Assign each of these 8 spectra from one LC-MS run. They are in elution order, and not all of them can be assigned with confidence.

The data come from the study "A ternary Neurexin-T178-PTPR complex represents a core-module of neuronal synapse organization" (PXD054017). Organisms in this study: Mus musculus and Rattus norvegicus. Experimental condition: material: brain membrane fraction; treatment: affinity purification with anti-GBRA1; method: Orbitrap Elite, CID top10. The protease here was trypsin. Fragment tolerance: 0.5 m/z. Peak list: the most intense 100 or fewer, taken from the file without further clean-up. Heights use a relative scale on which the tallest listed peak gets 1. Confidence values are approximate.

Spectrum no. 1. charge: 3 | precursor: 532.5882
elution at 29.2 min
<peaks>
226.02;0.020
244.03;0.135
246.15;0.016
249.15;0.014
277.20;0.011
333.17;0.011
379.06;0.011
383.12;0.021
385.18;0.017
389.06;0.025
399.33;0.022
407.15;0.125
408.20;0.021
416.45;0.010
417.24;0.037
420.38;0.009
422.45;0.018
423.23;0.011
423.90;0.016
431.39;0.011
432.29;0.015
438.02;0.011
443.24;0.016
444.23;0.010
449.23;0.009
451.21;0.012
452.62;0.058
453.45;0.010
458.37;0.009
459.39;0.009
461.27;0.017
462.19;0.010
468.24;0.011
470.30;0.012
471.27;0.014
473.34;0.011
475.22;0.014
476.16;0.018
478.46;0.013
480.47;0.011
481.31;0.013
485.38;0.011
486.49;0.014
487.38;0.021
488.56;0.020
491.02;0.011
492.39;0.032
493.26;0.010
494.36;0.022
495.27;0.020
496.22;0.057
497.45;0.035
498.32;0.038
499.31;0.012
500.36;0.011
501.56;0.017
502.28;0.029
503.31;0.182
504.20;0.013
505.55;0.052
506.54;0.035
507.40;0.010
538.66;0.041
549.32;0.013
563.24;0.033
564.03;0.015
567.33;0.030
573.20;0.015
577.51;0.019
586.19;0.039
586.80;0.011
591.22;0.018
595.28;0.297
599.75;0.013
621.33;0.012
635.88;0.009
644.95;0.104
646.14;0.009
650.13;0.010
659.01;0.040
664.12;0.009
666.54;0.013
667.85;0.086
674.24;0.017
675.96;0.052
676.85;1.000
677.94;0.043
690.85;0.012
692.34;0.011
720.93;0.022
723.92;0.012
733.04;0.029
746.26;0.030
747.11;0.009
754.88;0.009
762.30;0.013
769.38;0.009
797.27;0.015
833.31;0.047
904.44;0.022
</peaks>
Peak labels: b2-H2O at 226.02, b2 at 244.03, y3 at 383.12, b3-H2O at 389.06, b3 at 407.15, y8^2+ at 452.62, y4 at 498.32, y4 13C at 499.31, b4-H2O at 502.28, y9^2+ at 503.31, y10^2+ at 538.66, a5 at 563.24, y11^2+ at 595.28, y12-H2O^2+ at 667.85, b12^2+ at 675.96, y12^2+ at 676.85, y6 at 746.26, y6 13C at 747.11, y7 at 833.31, y8 at 904.44
Top candidate: (fo)-SKYLATASTM(ox)DHAR
Probability: 50%
Lower-ranked matches: SK(fo)YLATASTM(ox)DHAR (prob. 25%); S(fo)KYLATASTM(ox)DHAR (prob. 15%)
The peaks do not settle the modification site.
Precursor neutral mass: 1594.743 Da

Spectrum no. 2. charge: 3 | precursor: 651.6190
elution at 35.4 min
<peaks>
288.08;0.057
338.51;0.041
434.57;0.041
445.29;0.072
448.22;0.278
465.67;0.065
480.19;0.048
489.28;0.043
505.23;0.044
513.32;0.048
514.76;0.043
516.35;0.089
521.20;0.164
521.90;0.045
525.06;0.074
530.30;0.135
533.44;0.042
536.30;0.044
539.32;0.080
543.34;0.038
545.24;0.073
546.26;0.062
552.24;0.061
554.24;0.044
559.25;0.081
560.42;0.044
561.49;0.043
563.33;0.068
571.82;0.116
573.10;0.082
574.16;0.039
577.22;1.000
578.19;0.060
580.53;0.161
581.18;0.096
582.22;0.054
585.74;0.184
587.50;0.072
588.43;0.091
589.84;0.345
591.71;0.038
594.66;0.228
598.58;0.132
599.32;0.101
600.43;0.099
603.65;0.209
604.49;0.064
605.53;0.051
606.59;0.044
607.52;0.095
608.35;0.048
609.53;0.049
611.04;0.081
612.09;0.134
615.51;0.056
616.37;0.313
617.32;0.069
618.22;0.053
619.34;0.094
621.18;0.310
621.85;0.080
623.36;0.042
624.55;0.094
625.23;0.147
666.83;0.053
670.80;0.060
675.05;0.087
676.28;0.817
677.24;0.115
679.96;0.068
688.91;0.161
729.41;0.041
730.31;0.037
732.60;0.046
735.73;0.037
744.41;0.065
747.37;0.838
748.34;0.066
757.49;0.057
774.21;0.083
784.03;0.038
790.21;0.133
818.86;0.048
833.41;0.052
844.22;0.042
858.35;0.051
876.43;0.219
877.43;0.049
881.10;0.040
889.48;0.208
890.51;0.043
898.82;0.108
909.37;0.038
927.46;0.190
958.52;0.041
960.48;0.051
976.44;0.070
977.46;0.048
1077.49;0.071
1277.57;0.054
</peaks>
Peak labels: y3 at 448.22, b9-H2O^2+ at 530.30, b9^2+ at 539.32, y4-H2O at 559.25, y4 at 577.22, y4 13C at 578.19, b10^2+ at 603.65, y5 at 676.28, y5 13C at 677.24, b12^2+ at 688.91, y6-H2O at 729.41, y6 at 747.37, y6 13C at 748.34, b6 at 774.21, y13^2+ at 818.86, b14^2+ at 833.41, y7-H2O at 858.35, y7 at 876.43, y7 13C at 877.43, b7 at 889.48, b7 13C at 890.51, y14^2+ at 898.82, y15^2+ at 927.46, b8 at 976.44, b9 at 1077.49, b11 at 1277.57
Top candidate: VGC(cam)D(cam)REDSTEAVEC(cam)LR
Probability: 40%
Lower-ranked matches: VGC(cam)DRE(cam)DSTEAVEC(cam)LR (prob. 15%); VGC(cam)DRED(cam)STEAVEC(cam)LR (prob. 10%); anything else (prob. 35%)
The peaks do not settle the modification site.
Precursor neutral mass: 1951.835 Da

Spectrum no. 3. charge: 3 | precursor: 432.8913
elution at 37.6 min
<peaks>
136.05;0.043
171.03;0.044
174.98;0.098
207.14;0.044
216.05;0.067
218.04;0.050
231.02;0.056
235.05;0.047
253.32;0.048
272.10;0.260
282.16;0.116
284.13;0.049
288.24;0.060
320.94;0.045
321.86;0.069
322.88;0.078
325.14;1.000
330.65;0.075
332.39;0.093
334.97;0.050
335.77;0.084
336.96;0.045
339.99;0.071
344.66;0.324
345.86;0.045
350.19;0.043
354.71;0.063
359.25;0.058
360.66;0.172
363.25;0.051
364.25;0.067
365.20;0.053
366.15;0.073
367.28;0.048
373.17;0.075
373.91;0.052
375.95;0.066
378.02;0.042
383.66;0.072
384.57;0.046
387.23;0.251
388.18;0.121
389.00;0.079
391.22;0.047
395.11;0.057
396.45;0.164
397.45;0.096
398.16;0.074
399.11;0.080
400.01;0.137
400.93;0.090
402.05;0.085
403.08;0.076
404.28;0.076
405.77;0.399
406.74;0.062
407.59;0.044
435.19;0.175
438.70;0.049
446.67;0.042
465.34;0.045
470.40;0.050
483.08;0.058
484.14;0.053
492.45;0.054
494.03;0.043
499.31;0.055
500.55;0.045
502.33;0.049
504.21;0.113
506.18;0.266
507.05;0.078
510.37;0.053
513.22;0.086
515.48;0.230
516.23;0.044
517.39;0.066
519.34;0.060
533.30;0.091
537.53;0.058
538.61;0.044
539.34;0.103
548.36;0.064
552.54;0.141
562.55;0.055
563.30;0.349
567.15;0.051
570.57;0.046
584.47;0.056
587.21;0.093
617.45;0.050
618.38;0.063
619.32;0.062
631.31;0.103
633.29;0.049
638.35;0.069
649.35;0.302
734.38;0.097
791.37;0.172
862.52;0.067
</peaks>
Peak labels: imm Y at 136.05, y1 at 174.98, y2 at 272.10, y5^2+ at 282.16, b7-H2O^2+ at 387.23, b7^2+ at 396.45, y3 at 435.19, b4 at 504.21, y4 at 506.18, y4 13C at 507.05, b9^2+ at 513.22, y5 at 563.30, b5 at 633.29, b6 at 734.38, b7 at 791.37
Top candidate: KVEFT(fo)TGAYPR
Probability: 55%
Lower-ranked matches: KVEFTT(fo)GAYPR (prob. 20%); K(fo)VEFTTGAYPR (prob. 5%); (fo)-KVEFTTGAYPR (prob. 5%)
The peaks do not settle the modification site.
Precursor neutral mass: 1295.652 Da

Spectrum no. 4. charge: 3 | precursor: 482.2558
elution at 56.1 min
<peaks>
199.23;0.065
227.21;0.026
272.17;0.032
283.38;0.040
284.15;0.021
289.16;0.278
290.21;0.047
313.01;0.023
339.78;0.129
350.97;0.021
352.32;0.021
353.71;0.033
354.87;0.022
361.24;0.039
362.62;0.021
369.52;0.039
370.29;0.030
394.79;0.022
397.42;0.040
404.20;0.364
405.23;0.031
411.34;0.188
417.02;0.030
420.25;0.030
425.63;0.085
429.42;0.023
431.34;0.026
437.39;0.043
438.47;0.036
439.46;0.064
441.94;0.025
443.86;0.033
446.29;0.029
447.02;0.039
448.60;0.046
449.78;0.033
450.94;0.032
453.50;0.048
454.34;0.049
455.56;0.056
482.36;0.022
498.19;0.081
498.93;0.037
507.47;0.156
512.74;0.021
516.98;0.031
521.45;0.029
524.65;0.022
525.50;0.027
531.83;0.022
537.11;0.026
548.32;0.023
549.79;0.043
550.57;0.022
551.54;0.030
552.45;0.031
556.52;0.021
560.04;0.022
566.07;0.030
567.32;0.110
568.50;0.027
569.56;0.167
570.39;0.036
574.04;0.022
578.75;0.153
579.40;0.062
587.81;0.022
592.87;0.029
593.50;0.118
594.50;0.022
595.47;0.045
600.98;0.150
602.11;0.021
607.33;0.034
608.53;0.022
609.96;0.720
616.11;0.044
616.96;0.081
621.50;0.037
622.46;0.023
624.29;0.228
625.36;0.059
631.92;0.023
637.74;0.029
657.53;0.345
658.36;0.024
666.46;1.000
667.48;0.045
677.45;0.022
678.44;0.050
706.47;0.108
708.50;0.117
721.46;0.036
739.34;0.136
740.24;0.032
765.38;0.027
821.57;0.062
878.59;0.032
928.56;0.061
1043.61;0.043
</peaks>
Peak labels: a2 at 199.23, b2 at 227.21, y2 at 289.16, y3 at 404.20, y3 13C at 405.23, b7^2+ at 411.34, y4 at 567.32, y4 13C at 568.50, b10^2+ at 578.75, b5 at 593.50, b5 13C at 594.50, y10-H2O^2+ at 600.98, y10^2+ at 609.96, y5 at 624.29, y5 13C at 625.36, y11-H2O^2+ at 657.53, y11^2+ at 666.46, b6 at 706.47, y6 at 739.34, y6 13C at 740.24, b7 at 821.57, b8 at 878.59
Top candidate: ILD(-h2o)RLLDGYDNR
Probability: 60%
Lower-ranked matches: anything else (prob. 40%)
Precursor neutral mass: 1443.746 Da

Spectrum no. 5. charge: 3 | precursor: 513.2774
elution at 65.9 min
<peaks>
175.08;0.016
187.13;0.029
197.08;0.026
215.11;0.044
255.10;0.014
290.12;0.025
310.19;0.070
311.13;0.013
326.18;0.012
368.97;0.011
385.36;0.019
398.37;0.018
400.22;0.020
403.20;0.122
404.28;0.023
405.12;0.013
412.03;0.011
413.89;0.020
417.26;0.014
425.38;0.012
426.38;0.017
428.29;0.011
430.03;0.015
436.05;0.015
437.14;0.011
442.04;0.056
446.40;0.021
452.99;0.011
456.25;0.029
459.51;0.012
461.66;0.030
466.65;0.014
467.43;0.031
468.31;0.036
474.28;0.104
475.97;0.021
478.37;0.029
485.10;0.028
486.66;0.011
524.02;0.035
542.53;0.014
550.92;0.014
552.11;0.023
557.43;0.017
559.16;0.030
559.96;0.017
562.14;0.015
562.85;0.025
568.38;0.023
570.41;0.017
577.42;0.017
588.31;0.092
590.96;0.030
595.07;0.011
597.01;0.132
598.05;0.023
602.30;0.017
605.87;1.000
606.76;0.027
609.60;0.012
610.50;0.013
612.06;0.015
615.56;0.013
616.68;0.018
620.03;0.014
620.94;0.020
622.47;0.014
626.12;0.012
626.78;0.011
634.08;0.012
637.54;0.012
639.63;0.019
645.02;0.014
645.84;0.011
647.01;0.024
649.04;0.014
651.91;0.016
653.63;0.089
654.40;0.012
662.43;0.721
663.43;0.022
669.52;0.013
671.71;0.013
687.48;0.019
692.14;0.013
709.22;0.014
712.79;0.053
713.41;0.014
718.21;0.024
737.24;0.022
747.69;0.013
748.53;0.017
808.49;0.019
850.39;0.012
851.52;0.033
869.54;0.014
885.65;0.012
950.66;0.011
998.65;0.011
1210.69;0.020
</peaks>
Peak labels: a2 at 187.13, b2-H2O at 197.08, b2 at 215.11, y2 at 290.12, b3-H2O at 310.19, y3 at 403.20, y3 13C at 404.28, y4-H2O at 456.25, y4 at 474.28, b9^2+ at 475.97, b11^2+ at 568.38, y5 at 588.31, y11-H2O^2+ at 597.01, y11^2+ at 605.87, y12^2+ at 662.43, y13^2+ at 712.79, b8 at 851.52
Top candidate: ITIPDLT(-h2o)DVNAIDR
Probability: 60%
Lower-ranked matches: ITIPDLTD(-h2o)VNAIDR (prob. 25%); anything else (prob. 15%)
The peaks do not settle the modification site.
Precursor neutral mass: 1536.810 Da

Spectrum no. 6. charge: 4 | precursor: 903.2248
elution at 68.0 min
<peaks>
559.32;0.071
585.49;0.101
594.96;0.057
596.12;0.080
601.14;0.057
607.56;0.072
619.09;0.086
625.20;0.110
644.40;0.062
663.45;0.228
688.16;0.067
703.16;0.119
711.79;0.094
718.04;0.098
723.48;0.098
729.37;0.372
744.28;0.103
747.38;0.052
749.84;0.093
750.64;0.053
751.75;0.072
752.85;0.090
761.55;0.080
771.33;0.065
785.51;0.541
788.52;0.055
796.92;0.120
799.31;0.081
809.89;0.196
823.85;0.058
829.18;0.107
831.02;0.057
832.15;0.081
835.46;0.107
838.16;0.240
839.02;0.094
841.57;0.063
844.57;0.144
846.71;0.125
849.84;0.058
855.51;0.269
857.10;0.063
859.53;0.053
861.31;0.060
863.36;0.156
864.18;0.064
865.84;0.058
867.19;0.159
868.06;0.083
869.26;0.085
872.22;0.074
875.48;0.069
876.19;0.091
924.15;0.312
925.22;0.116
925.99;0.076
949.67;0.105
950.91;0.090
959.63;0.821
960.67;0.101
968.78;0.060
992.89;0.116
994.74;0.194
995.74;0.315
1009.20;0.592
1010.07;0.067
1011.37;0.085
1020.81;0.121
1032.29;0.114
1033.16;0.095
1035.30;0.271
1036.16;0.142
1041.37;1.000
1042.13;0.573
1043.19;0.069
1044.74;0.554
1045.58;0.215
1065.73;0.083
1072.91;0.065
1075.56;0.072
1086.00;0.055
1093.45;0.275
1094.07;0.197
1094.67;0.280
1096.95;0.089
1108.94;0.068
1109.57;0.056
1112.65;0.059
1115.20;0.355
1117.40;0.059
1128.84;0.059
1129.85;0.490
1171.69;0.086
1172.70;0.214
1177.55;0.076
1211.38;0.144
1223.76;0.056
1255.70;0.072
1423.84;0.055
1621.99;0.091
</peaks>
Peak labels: b10^2+ at 559.32, b11^2+ at 594.96, y12^2+ at 644.40, b13^2+ at 711.79, b7-NH3 at 744.28, y7 at 747.38, b14^2+ or b7 at 761.55, y15^2+ at 785.51, b15^2+ at 796.92, y8 at 844.57, b16^2+ at 846.71, y16^2+ at 867.19, y17^2+ at 924.15, y9 or y18^2+ at 959.63, y19^2+ at 1009.20, b19^2+ at 1020.81, y20^2+ at 1044.74, y21^2+ at 1094.07, b10 at 1117.40, y22^2+ at 1129.85, y23^2+ at 1211.38
Top candidate: EKGSVM(ox)IQNNAYAVAVANYAPNLSKDPVLSTISK with an M+1 precursor
Probability: 98%
Theoretical neutral mass: 3607.8556 Da
Precursor neutral mass: 3608.870 Da (M+1 peak)
Order not fixed by the main ion series: E1-N10, A20-N22, L23-D26, V28-K34

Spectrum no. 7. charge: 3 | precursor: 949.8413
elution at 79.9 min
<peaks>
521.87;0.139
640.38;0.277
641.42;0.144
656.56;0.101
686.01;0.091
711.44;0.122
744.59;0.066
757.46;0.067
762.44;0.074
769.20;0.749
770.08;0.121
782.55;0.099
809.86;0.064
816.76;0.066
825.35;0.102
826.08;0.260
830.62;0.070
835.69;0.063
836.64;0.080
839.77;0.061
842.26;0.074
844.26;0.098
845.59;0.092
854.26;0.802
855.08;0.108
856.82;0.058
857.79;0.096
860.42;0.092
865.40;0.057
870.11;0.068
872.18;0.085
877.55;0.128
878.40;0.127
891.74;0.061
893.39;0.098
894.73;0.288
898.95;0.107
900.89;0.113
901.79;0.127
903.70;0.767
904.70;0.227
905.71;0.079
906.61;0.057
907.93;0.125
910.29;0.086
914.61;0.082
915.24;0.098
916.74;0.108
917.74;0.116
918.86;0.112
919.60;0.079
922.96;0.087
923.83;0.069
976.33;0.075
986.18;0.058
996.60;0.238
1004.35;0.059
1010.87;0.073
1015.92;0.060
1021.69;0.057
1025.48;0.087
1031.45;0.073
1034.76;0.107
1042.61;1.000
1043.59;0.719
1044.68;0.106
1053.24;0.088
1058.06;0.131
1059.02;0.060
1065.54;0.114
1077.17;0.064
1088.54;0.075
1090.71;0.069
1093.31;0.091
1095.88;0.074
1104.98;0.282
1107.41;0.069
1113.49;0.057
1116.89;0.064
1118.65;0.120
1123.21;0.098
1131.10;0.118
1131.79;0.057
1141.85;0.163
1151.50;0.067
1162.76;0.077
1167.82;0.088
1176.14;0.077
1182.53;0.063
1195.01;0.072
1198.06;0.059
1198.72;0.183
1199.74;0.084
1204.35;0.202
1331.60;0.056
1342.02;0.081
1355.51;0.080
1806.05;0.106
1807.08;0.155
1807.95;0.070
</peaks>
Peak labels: y10^2+ at 521.87, y6 at 640.38, y6 13C at 641.42, y13^2+ at 656.56, y7 at 711.44, b14^2+ at 769.20, y8 at 782.55, b15^2+ at 825.35, b16^2+ at 854.26, b8 at 877.55, b17-H2O^2+ at 894.73, b17^2+ at 903.70, y19^2+ at 986.18, y10 at 1042.61, y10 13C at 1043.59, y12 at 1198.72, y12 13C at 1199.74, b17 at 1806.05
Top candidate: (fo)-VPLPSEILGPVDQYLGVPYAAPPIGEK
Probability: 20%
Lower-ranked matches: VPLPS(fo)EILGPVDQYLGVPYAAPPIGEK (prob. 10%); anything else (prob. 70%)
The peaks do not settle the modification site.
Precursor neutral mass: 2846.502 Da

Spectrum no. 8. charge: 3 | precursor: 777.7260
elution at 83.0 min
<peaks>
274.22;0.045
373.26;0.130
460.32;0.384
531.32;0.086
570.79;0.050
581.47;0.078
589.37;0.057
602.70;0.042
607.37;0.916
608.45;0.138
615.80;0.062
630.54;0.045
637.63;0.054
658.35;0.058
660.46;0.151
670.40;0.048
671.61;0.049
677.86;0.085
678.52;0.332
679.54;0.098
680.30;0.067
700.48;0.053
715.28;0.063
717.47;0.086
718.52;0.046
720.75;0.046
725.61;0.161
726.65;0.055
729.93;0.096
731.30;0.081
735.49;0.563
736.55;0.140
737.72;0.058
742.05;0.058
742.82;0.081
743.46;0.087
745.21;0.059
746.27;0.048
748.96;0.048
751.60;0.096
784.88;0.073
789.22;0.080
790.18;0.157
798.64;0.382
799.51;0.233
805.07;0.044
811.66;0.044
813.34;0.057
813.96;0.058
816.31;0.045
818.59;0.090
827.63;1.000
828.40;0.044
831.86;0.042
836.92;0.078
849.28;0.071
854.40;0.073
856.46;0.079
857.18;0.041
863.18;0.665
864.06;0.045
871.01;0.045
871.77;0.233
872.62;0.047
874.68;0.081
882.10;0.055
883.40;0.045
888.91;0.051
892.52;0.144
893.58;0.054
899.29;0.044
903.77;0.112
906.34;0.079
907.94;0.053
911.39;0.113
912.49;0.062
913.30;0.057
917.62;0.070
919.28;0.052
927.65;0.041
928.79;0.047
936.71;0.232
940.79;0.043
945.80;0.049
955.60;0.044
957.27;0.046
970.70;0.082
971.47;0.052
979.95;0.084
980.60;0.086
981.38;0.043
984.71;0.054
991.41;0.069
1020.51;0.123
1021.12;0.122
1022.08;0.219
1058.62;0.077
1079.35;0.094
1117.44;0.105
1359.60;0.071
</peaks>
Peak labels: y2 at 274.22, y3 at 373.26, y4 at 460.32, y5-H2O at 589.37, y5 at 607.37, y5 13C at 608.45, y6-H2O at 660.46, b5 at 670.40, y6 at 678.52, y6 13C at 679.54, y7-H2O at 717.47, y7-H2O 13C at 718.52, y7 at 735.49, y7 13C at 736.55, b13-H2O^2+ at 790.18, b13^2+ or b6 at 798.64, b14-H2O^2+ at 818.59, b14^2+ at 827.63, b15^2+ at 863.18, b7 at 911.39, b7 13C at 912.49, b16^2+ at 936.71, b17^2+ at 979.95, b18-H2O^2+ at 1020.51, b8 at 1058.62, b19^2+ at 1079.35
Top candidate: FTEEYQLFE(-h2o)ELGKGAFSVVR
Probability: 35%
Lower-ranked matches: FTEEYQLFEE(-h2o)LGKGAFSVVR (prob. 25%); anything else (prob. 40%)
The peaks do not settle the modification site.
Precursor neutral mass: 2330.156 Da